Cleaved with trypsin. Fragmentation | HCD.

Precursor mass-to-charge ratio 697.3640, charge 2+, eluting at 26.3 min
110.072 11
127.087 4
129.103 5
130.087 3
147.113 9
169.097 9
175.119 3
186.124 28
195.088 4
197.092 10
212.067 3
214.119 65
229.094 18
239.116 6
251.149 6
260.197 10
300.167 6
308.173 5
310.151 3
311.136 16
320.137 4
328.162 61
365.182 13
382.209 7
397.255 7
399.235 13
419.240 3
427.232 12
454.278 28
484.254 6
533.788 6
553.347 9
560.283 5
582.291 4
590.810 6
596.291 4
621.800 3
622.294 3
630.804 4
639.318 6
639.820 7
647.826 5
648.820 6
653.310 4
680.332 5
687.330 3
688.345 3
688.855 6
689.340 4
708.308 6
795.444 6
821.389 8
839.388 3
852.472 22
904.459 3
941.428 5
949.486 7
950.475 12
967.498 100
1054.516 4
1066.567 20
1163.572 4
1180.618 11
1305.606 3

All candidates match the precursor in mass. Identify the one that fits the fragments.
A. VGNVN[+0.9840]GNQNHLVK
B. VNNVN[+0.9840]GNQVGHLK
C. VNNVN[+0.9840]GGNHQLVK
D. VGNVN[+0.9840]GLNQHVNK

Answer: B, VNNVN[+0.9840]GNQVGHLK.

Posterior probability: 99%
Matched peaks: y1 (147.11), y2 (260.20), y3 (397.26), y4 (454.28), y5 (553.35), y7 (795.44), y8 (852.47), y9 (967.50), y9^2+ (484.25), y10 (1066.57), y10^2+ (533.79), y11 (1180.62), y11^2+ (590.81), y12^2+ (647.83), b2 (214.12), b3 (328.16), b4 (427.23), y1-18 (129.10), y1-17 (130.09), y9-17 (950.48), y11-17^2+ (582.29), y12-17^2+ (639.32), b2-17 (197.09), b3-18 (310.15), b3-17 (311.14), a2 (186.12), a3 (300.17), a4 (399.24), parent-17^2+ (688.86), internal GH (195.09), internal NN (229.09), internal HL (251.15), internal GHL (308.17), immonium H (110.07), y12-17^2+ 13C (639.82)